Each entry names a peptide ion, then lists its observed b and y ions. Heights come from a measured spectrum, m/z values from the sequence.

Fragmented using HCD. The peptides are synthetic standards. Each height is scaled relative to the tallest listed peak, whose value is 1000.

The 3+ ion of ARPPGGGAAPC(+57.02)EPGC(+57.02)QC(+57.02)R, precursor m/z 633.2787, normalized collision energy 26
175.119;10 <y1>,
228.146;30 <b2>,
332.680;120 <b8++>,
335.150;10 <y2>,
368.198;160 <b9++>,
389.160;620 <y6++>,
416.725;70 <b10++>,
453.681;20 <y7++>,
463.208;40 <y3>,
496.740;50 <b11++>,
533.697;20 <y8++>,
561.261;190 <b12++>,
582.223;970 <y9++>,
593.315;40 <b7>,
609.788;10 <b13++>,
617.742;60 <y10++>,
623.239;30 <y4>,
664.353;250 <b8>,
680.260;80 <y5>,
735.390;960 <b9>,
777.313;1000 <y6>,
835.845;20 <y16++>,
906.356;160 <y7>,
992.473;70 <b11>,
1066.386;70 <y8>,
1121.516;260 <b12>,
1163.439;270 <y9>

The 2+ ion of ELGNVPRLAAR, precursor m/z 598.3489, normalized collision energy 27
175.119;340 <y1>,
243.134;40 <b2>,
317.193;30 <y3>,
342.219;50 <y6++>,
391.753;40 <y7++>,
414.198;50 <b4>,
430.277;60 <y4>,
440.256;30 <b8++>,
448.775;30 <y8++>,
477.286;70 <y9++>,
513.267;80 <b5>,
533.828;1000 <y10++>,
683.431;60 <y6>,
950.542;20 <b9>,
1021.579;220 <b10>

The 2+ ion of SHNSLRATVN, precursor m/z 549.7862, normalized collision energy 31
133.061;190 <y1>,
225.098;980 <b2>,
232.129;50 <y2>,
339.141;90 <b3>,
383.701;50 <b7++>,
426.173;50 <b4>,
434.225;210 <b8++>,
483.759;250 <b9++>,
506.270;290 <y9++>,
560.315;80 <y5>,
673.399;60 <y6>,
760.431;260 <y7>,
766.395;30 <b7>,
867.443;60 <b8>,
874.474;1000 <y8>,
966.512;90 <b9>

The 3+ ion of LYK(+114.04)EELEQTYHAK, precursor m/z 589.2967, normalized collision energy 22
147.113;120 <y1>,
218.150;60 <y2>,
277.155;220 <b2>,
374.193;90 <y6++>,
438.714;100 <y7++>,
495.256;190 <y8++>,
510.256;130 <b7++>,
518.272;100 <y4>,
519.293;110 <b3>,
574.285;140 <b8++>,
619.320;270 <y5>,
624.299;190 <y10++>,
624.809;140 <b9++>,
745.368;1000 <y11++>,
747.378;320 <y6>,
774.870;120 <b11++>,
777.378;210 <b5>,
810.389;50 <b12++>,
826.899;490 <y12++>,
876.421;180 <y7>,
890.462;110 <b6>,
1019.504;70 <b7>

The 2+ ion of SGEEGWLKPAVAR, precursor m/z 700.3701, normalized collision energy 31
145.061;70 <b2>,
246.156;60 <y2>,
274.103;150 <b3>,
321.208;10 <y6++>,
345.224;30 <y3>,
403.146;50 <b4>,
416.262;10 <y4>,
460.167;90 <b5>,
470.790;70 <y8++>,
499.301;250 <y9++>,
513.314;1000 <y5>,
563.822;240 <y10++>,
628.343;80 <y11++>,
641.409;570 <y6>,
646.247;140 <b6>,
656.854;70 <y12++>,
754.493;620 <y7>,
759.331;120 <b7>,
887.426;10 <b8>,
940.573;170 <y8>,
997.594;300 <y9>,
1055.516;10 <b10>,
1126.637;80 <y10>,
1225.621;30 <b12>

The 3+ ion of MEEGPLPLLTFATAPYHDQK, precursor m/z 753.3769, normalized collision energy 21
147.113;16 <y1>,
261.090;661 <b2>,
275.171;65 <y2>,
390.133;258 <b3>,
390.198;16 <y3>,
394.190;32 <y6++>,
429.709;16 <y7++>,
447.154;129 <b4>,
527.257;16 <y4>,
639.809;16 <y11++>,
657.291;65 <b6>,
787.373;161 <y6>,
801.420;436 <y14++>,
857.962;32 <y15++>,
858.410;48 <y7>,
906.488;484 <y16++>,
934.999;693 <y17++>,
959.458;48 <y8>,
980.512;32 <b9>,
992.480;32 <b18++>,
999.520;1000 <y18++>,
1030.495;48 <y9>,
1064.042;129 <y19++>,
1081.560;16 <b10>,
1177.564;32 <y10>,
1278.611;32 <y11>

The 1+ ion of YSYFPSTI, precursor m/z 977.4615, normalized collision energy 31
132.102;20 <y1>,
233.150;290 <y2>,
251.103;190 <b2>,
320.182;110 <y3>,
414.166;190 <b3>,
417.234;1000 <y4>,
561.234;30 <b4>,
564.303;210 <y5>,
658.287;10 <b5>

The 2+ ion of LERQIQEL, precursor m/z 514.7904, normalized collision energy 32
132.102;500 <y1>,
243.134;790 <b2>,
261.145;30 <y2>,
264.150;70 <b4++>,
320.692;80 <b5++>,
384.722;110 <b6++>,
389.203;30 <y3>,
399.235;200 <b3>,
449.243;50 <b7++>,
527.294;460 <b4>,
640.378;800 <b5>,
768.436;1000 <b6>,
786.447;150 <y6>,
897.479;430 <b7>,
915.489;120 <y7>

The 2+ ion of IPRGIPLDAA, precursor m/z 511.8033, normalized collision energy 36
161.092;310 <y2>,
211.144;140 <b2>,
269.179;10 <b5++>,
276.119;40 <y3>,
317.705;170 <b6++>,
367.245;40 <b3>,
374.247;10 <b7++>,
424.267;230 <b4>,
431.761;100 <b8++>,
486.256;30 <y5>,
537.351;660 <b5>,
634.404;100 <b6>,
747.488;240 <b7>,
812.462;20 <y8>,
862.515;1000 <b8>,
909.515;90 <y9>,
933.552;30 <b9>

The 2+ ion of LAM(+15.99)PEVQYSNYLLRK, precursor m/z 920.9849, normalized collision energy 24
147.113;137 <y1>,
185.128;126 <b2>,
303.214;74 <y2>,
332.164;337 <b3>,
529.382;63 <y4>,
558.259;84 <b5>,
642.359;63 <y10++>,
657.328;147 <b6>,
755.407;1000 <y12++>,
785.386;84 <b7>,
828.924;631 <y13++>,
864.443;116 <y14++>,
1056.584;232 <y8>,
1149.525;179 <b10>,
1184.642;347 <y9>,
1283.711;189 <y10>,
1509.806;853 <y12>

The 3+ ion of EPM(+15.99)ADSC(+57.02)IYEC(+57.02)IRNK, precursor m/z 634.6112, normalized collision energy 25
147.113;20 <y1>,
261.156;20 <y2>,
345.689;10 <y5++>,
410.211;40 <y6++>,
417.257;20 <y3>,
491.742;100 <y7++>,
548.284;40 <y8++>,
628.300;90 <y9++>,
671.816;550 <y10++>,
690.372;60 <y5>,
729.329;730 <y11++>,
764.848;1000 <y12++>,
819.414;50 <y6>,
838.365;330 <y13++>,
982.477;70 <y7>,
1095.562;20 <y8>

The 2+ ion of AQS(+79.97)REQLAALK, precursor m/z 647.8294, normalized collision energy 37
147.113;1000 <y1>,
200.103;70 <b2>,
260.197;490 <y2>,
331.234;200 <y3>,
390.655;80 <b6++>,
402.271;110 <y4>,
447.197;60 <b7++>,
464.782;40 <y8++>,
780.304;140 <b6>,
893.388;60 <b7>,
1035.462;80 <b9>